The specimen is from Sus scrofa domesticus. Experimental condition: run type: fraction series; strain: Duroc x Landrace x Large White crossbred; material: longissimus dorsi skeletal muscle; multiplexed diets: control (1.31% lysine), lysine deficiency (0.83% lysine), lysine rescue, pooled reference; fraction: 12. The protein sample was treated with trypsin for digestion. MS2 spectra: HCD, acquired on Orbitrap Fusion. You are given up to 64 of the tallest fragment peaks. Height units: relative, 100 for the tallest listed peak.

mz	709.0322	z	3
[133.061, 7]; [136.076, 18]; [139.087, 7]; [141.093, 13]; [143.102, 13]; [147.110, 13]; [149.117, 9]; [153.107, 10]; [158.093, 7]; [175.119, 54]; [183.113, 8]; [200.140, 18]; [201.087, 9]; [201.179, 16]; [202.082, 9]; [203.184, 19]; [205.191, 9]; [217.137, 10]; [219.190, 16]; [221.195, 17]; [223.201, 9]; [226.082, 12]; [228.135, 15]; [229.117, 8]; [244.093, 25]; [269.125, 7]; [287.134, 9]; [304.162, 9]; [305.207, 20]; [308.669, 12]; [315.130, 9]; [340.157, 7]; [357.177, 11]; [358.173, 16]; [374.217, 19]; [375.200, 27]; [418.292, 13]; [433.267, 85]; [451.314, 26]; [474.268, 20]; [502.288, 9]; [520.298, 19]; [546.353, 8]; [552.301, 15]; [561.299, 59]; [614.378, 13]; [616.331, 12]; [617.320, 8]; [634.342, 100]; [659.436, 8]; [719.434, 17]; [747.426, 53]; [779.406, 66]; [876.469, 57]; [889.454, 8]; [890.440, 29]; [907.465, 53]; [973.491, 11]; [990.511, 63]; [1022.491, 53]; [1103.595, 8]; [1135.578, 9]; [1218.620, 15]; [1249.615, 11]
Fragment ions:
175.119: y1 +R
304.162: y2 +E
375.200: y3 +A
474.268: y4 +V
561.299: y5 +S
779.406: y7 +AF
907.465: y8 +Q
1022.491: y9 +D
1135.578: y10 +L
1249.615: y11 +N
433.267: b1 +[iTRAQ8plex]-Q
520.298: b2 +S
634.342: b3 +N
747.426: b4 +L
876.469: b5 +E
990.511: b6 +N
1103.595: b7 +L
1218.620: b8 +D
158.093: y1-NH3
287.134: y2-NH3
358.173: y3-NH3
889.454: y8-H2O
890.440: y8-NH3
502.288: b2-H2O
616.331: b3-H2O
617.320: b3-NH3
973.491: b6-NH3
719.434: a4
200.140: int NL-CO
201.087: int AE
202.082: int SN
226.082: int EN-H2O
228.135: int NL
229.117: int LD
244.093: int EN
315.130: int DQA
357.177: int NLE
Best candidate: [iTRAQ8plex]-QSNLENLDQAFSVAER - 99%
Theoretical neutral mass: 2124.0754 Da; Precursor error: -0.3 ppm; Cleavages seen: 14 of 15; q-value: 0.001; Observed mass: 2124.075 Da; Order not shown by the fragments: A10-F11